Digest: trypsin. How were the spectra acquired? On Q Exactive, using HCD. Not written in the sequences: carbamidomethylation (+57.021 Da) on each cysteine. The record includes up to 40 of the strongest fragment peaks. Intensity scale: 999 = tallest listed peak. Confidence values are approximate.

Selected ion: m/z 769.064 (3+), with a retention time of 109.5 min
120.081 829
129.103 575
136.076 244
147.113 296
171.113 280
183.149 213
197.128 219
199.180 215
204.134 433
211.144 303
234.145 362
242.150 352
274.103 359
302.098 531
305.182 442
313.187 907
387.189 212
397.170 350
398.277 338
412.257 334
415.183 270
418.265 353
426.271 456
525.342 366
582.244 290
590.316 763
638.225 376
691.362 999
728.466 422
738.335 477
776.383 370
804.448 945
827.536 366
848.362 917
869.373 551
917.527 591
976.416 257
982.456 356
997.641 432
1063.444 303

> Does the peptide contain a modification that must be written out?
None.

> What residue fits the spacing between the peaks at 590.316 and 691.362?
The difference is 101.046, which corresponds to threonine (T), residue mass 101.048.

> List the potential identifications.
AAIGIVCMSPSETAIITGDIASK (99%)

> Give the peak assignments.
129.10: y1-H2O, 147.11: y1, 234.15: y2, 242.15: int. AIG, 274.10: int. TGD, 305.18: y3, 313.19: b4, 387.19: int. ITGD, 398.28: a5, 415.18: int. PSET, 418.27: y4, 426.27: b5, 525.34: b6, 590.32: y6, 691.36: y7, 804.45: y8, 917.53: y9

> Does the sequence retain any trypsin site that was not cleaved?
None present.